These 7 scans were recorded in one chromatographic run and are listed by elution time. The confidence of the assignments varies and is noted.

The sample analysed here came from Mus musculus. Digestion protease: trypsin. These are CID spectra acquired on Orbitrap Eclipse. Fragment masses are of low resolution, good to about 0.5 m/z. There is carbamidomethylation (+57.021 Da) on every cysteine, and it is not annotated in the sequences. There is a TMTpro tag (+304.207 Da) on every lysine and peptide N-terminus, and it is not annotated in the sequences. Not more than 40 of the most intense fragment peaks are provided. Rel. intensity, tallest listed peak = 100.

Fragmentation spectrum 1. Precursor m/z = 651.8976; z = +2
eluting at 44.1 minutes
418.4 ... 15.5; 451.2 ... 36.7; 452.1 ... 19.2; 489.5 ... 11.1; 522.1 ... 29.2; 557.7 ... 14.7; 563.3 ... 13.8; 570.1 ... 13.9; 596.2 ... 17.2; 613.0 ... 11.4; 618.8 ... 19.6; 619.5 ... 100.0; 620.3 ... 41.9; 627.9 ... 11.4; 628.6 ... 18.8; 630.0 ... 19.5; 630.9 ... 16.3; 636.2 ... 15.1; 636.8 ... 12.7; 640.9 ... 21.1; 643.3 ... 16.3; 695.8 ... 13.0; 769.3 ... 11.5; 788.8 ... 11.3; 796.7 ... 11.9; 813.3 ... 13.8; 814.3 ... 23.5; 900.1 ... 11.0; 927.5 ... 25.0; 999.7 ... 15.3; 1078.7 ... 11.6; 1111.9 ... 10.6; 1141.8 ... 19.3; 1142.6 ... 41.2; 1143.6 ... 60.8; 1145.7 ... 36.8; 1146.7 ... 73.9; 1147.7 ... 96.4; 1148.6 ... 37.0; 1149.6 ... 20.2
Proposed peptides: no confident match
Observed mass: 1301.781 Da

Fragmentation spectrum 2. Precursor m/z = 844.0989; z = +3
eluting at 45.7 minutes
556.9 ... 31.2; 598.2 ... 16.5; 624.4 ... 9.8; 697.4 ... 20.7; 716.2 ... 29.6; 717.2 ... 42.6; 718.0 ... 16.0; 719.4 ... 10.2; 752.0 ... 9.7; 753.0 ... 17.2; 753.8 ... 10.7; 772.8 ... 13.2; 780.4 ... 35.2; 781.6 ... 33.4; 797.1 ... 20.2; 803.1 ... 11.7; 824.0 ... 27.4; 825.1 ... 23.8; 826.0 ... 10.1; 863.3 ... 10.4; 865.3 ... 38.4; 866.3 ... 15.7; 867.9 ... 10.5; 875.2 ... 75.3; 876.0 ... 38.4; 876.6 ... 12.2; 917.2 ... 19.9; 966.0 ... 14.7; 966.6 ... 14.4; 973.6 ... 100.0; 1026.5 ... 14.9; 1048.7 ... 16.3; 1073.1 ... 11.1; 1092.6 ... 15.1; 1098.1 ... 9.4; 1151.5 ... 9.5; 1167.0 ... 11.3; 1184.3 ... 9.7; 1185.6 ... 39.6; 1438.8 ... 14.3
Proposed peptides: no reliable match
Observed mass: 2529.275 Da

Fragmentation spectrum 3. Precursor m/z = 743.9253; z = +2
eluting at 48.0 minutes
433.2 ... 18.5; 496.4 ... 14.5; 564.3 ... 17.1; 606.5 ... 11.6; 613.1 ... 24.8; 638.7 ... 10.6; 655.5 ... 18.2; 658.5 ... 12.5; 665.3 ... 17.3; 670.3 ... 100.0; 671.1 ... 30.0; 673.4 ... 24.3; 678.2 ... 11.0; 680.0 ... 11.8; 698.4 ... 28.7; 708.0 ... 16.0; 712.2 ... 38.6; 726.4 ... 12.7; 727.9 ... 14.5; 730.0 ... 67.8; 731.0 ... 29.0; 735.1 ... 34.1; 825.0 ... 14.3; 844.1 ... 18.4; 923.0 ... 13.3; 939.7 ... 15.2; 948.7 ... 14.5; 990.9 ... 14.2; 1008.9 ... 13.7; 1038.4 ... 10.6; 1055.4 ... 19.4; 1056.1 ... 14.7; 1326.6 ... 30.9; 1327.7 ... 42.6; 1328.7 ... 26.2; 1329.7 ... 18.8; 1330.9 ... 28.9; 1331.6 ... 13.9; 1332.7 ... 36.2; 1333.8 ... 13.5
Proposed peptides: unknown
Observed mass: 1485.836 Da

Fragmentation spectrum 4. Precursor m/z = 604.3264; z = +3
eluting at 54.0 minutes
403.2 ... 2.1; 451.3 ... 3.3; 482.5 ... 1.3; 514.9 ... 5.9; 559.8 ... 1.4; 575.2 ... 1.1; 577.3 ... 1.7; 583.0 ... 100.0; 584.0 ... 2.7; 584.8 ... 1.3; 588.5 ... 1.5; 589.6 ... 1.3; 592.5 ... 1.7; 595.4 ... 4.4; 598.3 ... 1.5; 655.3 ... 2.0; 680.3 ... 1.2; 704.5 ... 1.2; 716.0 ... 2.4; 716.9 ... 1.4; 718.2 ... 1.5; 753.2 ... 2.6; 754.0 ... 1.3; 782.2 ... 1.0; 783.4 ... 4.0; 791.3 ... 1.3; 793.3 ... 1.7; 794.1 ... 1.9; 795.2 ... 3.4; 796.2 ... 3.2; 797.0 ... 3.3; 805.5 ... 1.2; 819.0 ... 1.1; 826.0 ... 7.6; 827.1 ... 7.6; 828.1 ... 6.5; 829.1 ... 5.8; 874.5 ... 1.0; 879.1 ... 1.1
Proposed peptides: unknown
Observed mass: 1809.957 Da

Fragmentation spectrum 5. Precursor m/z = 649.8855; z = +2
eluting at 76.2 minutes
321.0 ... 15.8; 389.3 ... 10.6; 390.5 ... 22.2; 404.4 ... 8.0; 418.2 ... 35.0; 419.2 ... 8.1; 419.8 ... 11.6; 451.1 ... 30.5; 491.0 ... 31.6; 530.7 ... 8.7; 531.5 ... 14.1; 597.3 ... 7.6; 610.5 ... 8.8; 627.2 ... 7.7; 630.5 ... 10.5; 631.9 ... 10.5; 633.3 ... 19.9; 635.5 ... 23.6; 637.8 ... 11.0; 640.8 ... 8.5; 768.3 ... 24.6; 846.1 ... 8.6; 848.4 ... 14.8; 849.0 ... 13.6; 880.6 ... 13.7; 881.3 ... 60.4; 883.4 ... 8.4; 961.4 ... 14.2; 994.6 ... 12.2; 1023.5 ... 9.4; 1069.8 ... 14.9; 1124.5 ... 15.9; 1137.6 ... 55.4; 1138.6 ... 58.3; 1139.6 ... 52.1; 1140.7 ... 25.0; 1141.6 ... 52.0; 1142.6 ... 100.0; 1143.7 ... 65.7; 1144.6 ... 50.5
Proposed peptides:
1. IITSELYR, 85%
Modifications: only the fixed ones
Matched intensity: 23%
Observed mass: 1297.756 Da
Fragment annotation:
321.0 ... 15.8 (y2-NH3); 389.3 ... 10.6 (unassigned); 390.5 ... 22.2 (unassigned); 404.4 ... 8.0 (unassigned); 418.2 ... 35.0 (b1); 419.2 ... 8.1 (b1+i); 419.8 ... 11.6 (unassigned); 451.1 ... 30.5 (y3); 491.0 ... 31.6 (unassigned); 530.7 ... 8.7 (unassigned); 531.5 ... 14.1 (unassigned); 597.3 ... 7.6 (unassigned); 610.5 ... 8.8 (unassigned); 627.2 ... 7.7 (unassigned); 630.5 ... 10.5 (unassigned); 631.9 ... 10.5 (unassigned); 633.3 ... 19.9 (unassigned); 635.5 ... 23.6 (unassigned); 637.8 ... 11.0 (unassigned); 640.8 ... 8.5 (prec-H2O²⁺); 768.3 ... 24.6 (y6); 846.1 ... 8.6 (unassigned); 848.4 ... 14.8 (b5); 849.0 ... 13.6 (unassigned); 880.6 ... 13.7 (unassigned); 881.3 ... 60.4 (y7); 883.4 ... 8.4 (unassigned); 961.4 ... 14.2 (b6); 994.6 ... 12.2 (unassigned); 1023.5 ... 9.4 (unassigned); 1069.8 ... 14.9 (unassigned); 1124.5 ... 15.9 (b7); 1137.6 ... 55.4 (unassigned); 1138.6 ... 58.3 (unassigned); 1139.6 ... 52.1 (unassigned); 1140.7 ... 25.0 (unassigned); 1141.6 ... 52.0 (unassigned); 1142.6 ... 100.0 (unassigned); 1143.7 ... 65.7 (unassigned); 1144.6 ... 50.5 (unassigned)

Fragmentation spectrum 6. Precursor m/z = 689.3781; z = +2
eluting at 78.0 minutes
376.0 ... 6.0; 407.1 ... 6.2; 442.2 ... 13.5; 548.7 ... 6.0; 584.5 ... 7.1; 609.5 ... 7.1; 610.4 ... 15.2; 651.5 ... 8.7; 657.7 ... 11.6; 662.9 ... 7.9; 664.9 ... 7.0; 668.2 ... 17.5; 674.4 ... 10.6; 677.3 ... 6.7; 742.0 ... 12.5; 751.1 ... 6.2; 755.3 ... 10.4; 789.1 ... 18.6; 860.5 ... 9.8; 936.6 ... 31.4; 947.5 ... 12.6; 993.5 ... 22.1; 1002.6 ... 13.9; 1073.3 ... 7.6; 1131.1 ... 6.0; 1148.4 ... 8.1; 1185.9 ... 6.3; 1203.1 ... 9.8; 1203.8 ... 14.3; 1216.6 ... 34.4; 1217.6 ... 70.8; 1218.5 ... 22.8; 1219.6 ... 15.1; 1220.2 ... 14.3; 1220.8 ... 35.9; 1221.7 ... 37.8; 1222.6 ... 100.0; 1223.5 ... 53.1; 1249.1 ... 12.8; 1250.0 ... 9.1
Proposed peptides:
1. AFSYYGPLR, 75%
Observed mass: 1376.742 Da
Fragment annotation:
376.0 ... 6.0 (unassigned); 407.1 ... 6.2 (unassigned); 442.2 ... 13.5 (y4); 548.7 ... 6.0 (unassigned); 584.5 ... 7.1 (unassigned); 609.5 ... 7.1 (unassigned); 610.4 ... 15.2 (b3); 651.5 ... 8.7 (unassigned); 657.7 ... 11.6 (unassigned); 662.9 ... 7.9 (unassigned); 664.9 ... 7.0 (unassigned); 668.2 ... 17.5 (unassigned); 674.4 ... 10.6 (unassigned); 677.3 ... 6.7 (unassigned); 742.0 ... 12.5 (unassigned); 751.1 ... 6.2 (unassigned); 755.3 ... 10.4 (unassigned); 789.1 ... 18.6 (unassigned); 860.5 ... 9.8 (unassigned); 936.6 ... 31.4 (b5); 947.5 ... 12.6 (unassigned); 993.5 ... 22.1 (b6); 1002.6 ... 13.9 (y8); 1073.3 ... 7.6 (unassigned); 1131.1 ... 6.0 (unassigned); 1148.4 ... 8.1 (unassigned); 1185.9 ... 6.3 (b8-H2O); 1203.1 ... 9.8 (unassigned); 1203.8 ... 14.3 (b8); 1216.6 ... 34.4 (unassigned); 1217.6 ... 70.8 (unassigned); 1218.5 ... 22.8 (unassigned); 1219.6 ... 15.1 (unassigned); 1220.2 ... 14.3 (unassigned); 1220.8 ... 35.9 (unassigned); 1221.7 ... 37.8 (unassigned); 1222.6 ... 100.0 (unassigned); 1223.5 ... 53.1 (unassigned); 1249.1 ... 12.8 (unassigned); 1250.0 ... 9.1 (unassigned)

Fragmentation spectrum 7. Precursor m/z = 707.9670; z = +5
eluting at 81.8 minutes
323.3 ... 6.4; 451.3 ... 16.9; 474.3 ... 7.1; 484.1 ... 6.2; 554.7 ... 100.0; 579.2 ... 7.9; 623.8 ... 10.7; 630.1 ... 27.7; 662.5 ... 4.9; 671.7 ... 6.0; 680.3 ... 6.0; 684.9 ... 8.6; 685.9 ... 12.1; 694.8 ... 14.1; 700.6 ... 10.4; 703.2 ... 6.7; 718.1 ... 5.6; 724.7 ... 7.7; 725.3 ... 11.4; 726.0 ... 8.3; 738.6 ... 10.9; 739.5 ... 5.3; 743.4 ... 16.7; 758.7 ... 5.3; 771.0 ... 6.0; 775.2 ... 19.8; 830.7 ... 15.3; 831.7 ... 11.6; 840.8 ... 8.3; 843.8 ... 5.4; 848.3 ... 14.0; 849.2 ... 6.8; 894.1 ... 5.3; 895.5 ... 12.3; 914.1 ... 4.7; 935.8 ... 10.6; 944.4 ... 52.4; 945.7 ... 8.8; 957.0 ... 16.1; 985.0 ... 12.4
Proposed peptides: no peptide assigned
Observed mass: 3534.799 Da